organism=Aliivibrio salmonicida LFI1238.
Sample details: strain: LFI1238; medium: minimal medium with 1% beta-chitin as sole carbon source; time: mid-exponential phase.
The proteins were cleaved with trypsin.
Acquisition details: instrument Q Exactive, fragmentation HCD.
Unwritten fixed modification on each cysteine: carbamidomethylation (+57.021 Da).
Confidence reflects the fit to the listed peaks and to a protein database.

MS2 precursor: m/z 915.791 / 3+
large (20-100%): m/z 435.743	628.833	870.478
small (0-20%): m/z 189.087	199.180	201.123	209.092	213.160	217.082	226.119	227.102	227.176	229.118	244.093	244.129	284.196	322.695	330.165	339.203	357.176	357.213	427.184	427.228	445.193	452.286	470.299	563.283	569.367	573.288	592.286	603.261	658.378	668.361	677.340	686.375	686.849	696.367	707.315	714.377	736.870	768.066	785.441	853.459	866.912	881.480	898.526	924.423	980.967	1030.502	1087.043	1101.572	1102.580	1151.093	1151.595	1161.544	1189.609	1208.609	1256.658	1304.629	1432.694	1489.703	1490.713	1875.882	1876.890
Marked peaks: 322.70 is y5++, 870.48 is y7+ +PE, 435.74 is y7++, 1256.66 is y11+, 628.83 is y11++, 736.87 is y13++ +TN[Deamidated], 866.91 is y15++ +ME, 924.42 is y16++ +D, 980.97 is y17++ +I, 1030.50 is y18++ +V, 1087.04 is y19++ +L, 1151.09 is y20++ +K, 1208.61 is y21++ +D, 217.08 is b2+ +TD, 330.17 is b3+ +L, 445.19 is b4+ +D, 573.29 is b5+ +K, 686.38 is b6+ +L, 785.44 is b7+ +V, 898.53 is b8+ +I, 1489.70 is b13+, 1875.88 is b17+, 853.46 is y7-NH3+, 427.23 is y7-NH3++, 677.34 is y12-H2O++, 427.18 is b4-H2O+, 668.36 is b6-H2O+, 189.09 is a2+, 658.38 is a6+, 201.12 is int(DL-CO), 209.09 is int(PE-H2O), 213.16 is int(LV), 227.10 is int(PE), 229.12 is int(DL), 244.13 is int(DK), 357.21 is int(LDK), 470.30 is int(LDKL), 696.37 is int(PEEAIR), 1151.60 is y20++ iso1, 1490.71 is b13+ iso1, 1876.89 is b17+ iso1
Best hit: TDLDKLVIDMETN[Deamidated]GTLDPEEAIRR - 0.99
Modified residues: deamidation on N13
Formula: C115H193N31O44S
Share of listed intensity explained: 81%
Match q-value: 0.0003
Protein: DNA-directed RNA polymerase subunit alpha (rpoA, B6EPU9)
Position in protein: 196-219
Taxon: Aliivibrio salmonicida
Neutral mass: 2744.351 Da
Residues the ladder does not order: T1-D2, M10-E11, T12-N13, G14-D17, P18-E19, E20-R24